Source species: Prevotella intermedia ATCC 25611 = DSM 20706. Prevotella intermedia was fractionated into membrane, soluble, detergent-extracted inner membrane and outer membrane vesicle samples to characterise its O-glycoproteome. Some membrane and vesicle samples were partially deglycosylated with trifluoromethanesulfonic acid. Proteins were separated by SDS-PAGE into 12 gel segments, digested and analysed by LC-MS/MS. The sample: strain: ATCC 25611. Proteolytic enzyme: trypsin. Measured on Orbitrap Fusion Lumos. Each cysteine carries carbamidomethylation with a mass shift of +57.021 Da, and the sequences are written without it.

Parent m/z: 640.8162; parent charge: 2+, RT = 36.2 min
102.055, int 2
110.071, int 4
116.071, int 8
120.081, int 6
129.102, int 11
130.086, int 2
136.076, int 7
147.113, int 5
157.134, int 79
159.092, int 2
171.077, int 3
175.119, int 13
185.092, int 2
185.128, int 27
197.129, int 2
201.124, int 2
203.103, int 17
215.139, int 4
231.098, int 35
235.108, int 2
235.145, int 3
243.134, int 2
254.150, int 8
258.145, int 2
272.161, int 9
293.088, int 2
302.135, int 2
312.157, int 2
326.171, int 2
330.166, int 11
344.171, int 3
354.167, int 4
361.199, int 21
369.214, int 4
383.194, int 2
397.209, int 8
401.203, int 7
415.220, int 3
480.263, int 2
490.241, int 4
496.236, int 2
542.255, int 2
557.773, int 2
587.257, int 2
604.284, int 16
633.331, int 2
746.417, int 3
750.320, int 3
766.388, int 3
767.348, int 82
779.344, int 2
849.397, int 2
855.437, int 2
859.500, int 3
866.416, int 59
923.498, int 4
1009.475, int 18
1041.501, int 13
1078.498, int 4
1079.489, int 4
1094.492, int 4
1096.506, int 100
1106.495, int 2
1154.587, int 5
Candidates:
* AISE(+14.02)VYNEWR (prob. 0.90)
Modifications: methylation on E4 | Molecular formula: C58H85N15O18 | Calculated monoisotopic mass: 1279.6197 Da | Precursor mass error: -1.4 ppm | Explained intensity: 82% | Bonds covered: 8 of 9 | Order not fixed by the main ion series: A1-I2
Peaks accounted for: 102.055 -> imm E, 136.076 -> imm Y, 157.134 -> a2, 159.092 -> imm W, 175.119 -> y1, 185.128 -> b2, 201.124 -> internal-IS, 203.103 -> internal-SE(+14.02)-CO, 215.139 -> internal-E(+14.02)V-CO, 231.098 -> internal-SE(+14.02), 243.134 -> internal-E(+14.02)V, 254.150 -> b3-H2O, 272.161 -> b3, 312.157 -> internal-SE(+14.02)V-H2O, 330.166 -> internal-SE(+14.02)V, 344.171 -> y2-NH3, 361.199 -> y2, 397.209 -> b4-H2O, 415.220 -> b4, 490.241 -> y3, 496.236 -> y7-H2O++, 587.257 -> y4-NH3, 604.284 -> y4, 750.320 -> y5-NH3, 767.348 -> y5, 849.397 -> y6-NH3, 866.416 -> y6, 1009.475 -> y7, 1078.498 -> y8-H2O, 1079.489 -> y8-NH3, 1096.506 -> y8